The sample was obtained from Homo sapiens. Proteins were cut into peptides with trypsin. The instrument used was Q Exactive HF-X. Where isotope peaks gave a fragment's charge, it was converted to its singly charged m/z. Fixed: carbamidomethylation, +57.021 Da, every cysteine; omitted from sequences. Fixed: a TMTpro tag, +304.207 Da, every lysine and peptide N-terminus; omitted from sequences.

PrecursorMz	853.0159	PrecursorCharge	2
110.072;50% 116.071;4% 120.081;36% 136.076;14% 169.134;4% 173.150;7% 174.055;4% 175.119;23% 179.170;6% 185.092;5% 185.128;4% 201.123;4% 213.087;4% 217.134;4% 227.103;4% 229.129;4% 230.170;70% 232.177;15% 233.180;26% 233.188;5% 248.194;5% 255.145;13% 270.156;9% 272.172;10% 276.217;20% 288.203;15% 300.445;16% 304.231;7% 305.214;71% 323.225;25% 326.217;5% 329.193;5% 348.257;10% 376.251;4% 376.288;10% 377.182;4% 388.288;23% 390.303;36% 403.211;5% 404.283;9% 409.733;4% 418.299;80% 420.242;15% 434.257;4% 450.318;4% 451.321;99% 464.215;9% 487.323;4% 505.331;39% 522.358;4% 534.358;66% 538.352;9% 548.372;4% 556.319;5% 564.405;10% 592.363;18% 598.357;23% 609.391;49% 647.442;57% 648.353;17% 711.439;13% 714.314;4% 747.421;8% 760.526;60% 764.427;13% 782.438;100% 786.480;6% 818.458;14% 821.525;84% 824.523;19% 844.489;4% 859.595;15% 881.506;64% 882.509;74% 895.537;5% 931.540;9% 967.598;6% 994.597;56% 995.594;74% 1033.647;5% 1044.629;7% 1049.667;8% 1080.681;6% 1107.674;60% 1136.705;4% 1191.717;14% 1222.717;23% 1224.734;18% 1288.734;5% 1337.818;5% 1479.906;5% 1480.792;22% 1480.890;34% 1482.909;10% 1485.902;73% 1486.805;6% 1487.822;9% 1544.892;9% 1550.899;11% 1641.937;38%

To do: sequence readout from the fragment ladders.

The neutral mass calculated from the precursor m/z 853.0159 and charge 2+ is 1704.017 Da.

y series, read from the C-terminus, starting from water plus a proton (19.018):
y1 451.321: +432.303 = K(+304.21)
y2 598.357: +147.036 = M(+15.99)
y3 711.439: +113.082 = L/I
y4 824.523: +113.084 = L/I
The whole peptide (MH+) lies 880.50 above the last y ion, matching a gap that this step does not resolve

We read the b series from the N-terminus, starting from a proton (1.007):
b1 418.299: +417.292 = L/I with the terminal +304.21
b2 505.331: +87.032 = S
b3 592.363: +87.032 = S
b4 782.438: +190.075 = W(+3.99)
b5 881.506: +99.068 = V
b6 994.597: +113.091 = L/I
b7 1107.674: +113.077 = L/I
How far from the last b ion to MH+ minus water? 579.34 = a gap consistent with K(+304.21) + M(+15.99)

The assignment is LSSW(kyn)VLLM(ox)K, and calculation gives its mass as 1704.014 Da. Telling L from I takes more than these masses.

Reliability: good, 90%
Peaks accounted for:
tag ion 305.214
SW(kyn)V internal 377.182
a1 390.303
b1 418.299
y1 451.321
SSW(kyn)V internal 464.215
b2-H2O 487.323
b2 505.331
y2-CH4SO 534.358
b3 592.363
y2 598.357
y3-CH4SO 647.442
y3 711.439
y4-CH4SO 760.526
b4-H2O 764.427
b4 782.438
y4 824.523
y5-CH4SO 859.595
b5 881.506
b6 994.597
y6-CH4SO 1049.667
b7 1107.674
y7-CH4SO 1136.705